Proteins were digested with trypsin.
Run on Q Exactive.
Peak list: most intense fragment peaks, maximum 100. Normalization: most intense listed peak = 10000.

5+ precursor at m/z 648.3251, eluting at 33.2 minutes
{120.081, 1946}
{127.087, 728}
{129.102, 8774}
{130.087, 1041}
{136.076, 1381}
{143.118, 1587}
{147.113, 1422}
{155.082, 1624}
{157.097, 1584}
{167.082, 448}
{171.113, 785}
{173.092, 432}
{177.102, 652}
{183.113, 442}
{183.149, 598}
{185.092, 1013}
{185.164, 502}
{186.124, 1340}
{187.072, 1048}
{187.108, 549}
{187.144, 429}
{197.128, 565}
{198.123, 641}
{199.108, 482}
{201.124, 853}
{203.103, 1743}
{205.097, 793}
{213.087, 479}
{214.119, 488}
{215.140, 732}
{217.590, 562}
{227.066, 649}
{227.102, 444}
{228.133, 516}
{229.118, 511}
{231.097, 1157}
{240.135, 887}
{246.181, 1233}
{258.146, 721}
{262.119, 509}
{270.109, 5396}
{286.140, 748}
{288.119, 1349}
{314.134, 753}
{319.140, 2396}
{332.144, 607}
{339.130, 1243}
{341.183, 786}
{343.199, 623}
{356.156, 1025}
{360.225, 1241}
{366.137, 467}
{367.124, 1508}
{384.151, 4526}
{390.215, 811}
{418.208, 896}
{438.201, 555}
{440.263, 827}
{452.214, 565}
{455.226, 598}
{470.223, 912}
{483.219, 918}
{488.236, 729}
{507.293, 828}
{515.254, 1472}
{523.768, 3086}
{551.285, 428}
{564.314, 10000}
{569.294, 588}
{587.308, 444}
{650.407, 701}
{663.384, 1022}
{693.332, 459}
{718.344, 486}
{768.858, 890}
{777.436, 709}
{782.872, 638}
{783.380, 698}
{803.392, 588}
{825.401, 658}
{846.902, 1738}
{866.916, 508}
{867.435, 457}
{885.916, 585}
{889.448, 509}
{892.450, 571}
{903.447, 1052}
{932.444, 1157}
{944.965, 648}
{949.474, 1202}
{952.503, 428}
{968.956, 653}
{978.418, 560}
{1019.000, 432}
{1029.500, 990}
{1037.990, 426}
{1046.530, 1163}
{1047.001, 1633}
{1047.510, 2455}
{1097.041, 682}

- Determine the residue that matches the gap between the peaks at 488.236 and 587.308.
  gap=99.072; residue=valine (V); residue mass=99.068

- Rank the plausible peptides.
  GVTTEVKSVEMHHEQLTEGVPGDNVGFNVK (confidence 0.99)

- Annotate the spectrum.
  147.113,y1 +K
246.181,y2 +V
360.225,y3 +N
507.293,y4 +F
564.314,y5 +G
663.384,y6 +V
892.450,y8 +DN
949.474,y9 +G
1046.530,y10 +P
523.768,y10^2+
157.097,b2 +GV
258.146,b3 +T
488.236,b5 +TE
587.308,b6 +V
782.872,b14^2+
846.902,b15^2+ +Q
903.447,b16^2+ +L
1047.001,b19^2+ +TEG
130.087,y1-NH3
343.199,y3-NH3
932.444,y9-NH3
1029.500,y10-NH3
515.254,y10-NH3^2+
240.135,b3-H2O
341.183,b4-H2O
470.223,b5-H2O
569.294,b6-H2O
944.965,b17-H2O^2+
1037.990,b19-H2O^2+
129.102,a2
127.087,PG-CO internal
155.082,PG internal
177.102,GF-CO internal
183.113,VT-H2O internal
185.092,TT-H2O internal
186.124,NV-CO internal
187.072,EG internal
187.108,SV internal
187.144,LT-CO internal
197.128,VP internal
201.124,VT internal
203.103,TT internal
205.097,GF internal
213.087,TE-H2O internal
214.119,NV internal
215.140,LT internal
229.118,EV internal
231.097,TE internal
262.119,FN internal
270.109,PGD internal
286.140,EGV internal
288.119,TEG internal
314.134,TTE-H2O internal
319.140,GFN internal
332.144,TTE internal
384.151,PGDN internal
418.208,NVGF internal
483.219,PGDNV internal
120.081,imm F
783.380,b14^2+ iso1
1047.510,b19^2+ iso1

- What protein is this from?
  Elongation factor 1-alpha (AA0117_g7114, A0A177DU31, Alternaria alternata), residues 281 to 310 (other genes whose proteins hold it: 7).

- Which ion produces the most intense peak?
  The identity of the m/z 564.314 peak is y5: the last 5 residues (GFNVK), charge 1+.